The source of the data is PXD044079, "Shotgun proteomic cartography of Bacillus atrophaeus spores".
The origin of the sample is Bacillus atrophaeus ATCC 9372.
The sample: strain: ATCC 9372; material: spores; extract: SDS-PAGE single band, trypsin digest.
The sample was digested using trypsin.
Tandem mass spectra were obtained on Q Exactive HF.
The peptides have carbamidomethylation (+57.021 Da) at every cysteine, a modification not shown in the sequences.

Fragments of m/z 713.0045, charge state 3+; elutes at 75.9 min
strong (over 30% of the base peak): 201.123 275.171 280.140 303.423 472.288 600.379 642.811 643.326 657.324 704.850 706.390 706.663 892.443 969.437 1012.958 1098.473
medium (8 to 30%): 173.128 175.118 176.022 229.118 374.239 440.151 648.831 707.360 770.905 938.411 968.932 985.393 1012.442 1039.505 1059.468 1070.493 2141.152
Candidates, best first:
1. ISYYRGDNEFGEGQFVAGK (good, 90%)
Modified residues: none | Chemical formula: C96H137N25O31 | Monoisotopic mass: 2135.9912 Da | Precursor error: +0.2 ppm | Matched intensity: 38% | Cleavages seen: 8 of 18 | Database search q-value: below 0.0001
Ion assignments:
y3: 275.171
y4: 374.239
y7: 706.390
y9: 892.443
y10: 1039.505
y17²⁺: 968.932
y18²⁺: 1012.442
b2: 201.123
b8: 969.437
b9: 1098.473
a2: 173.128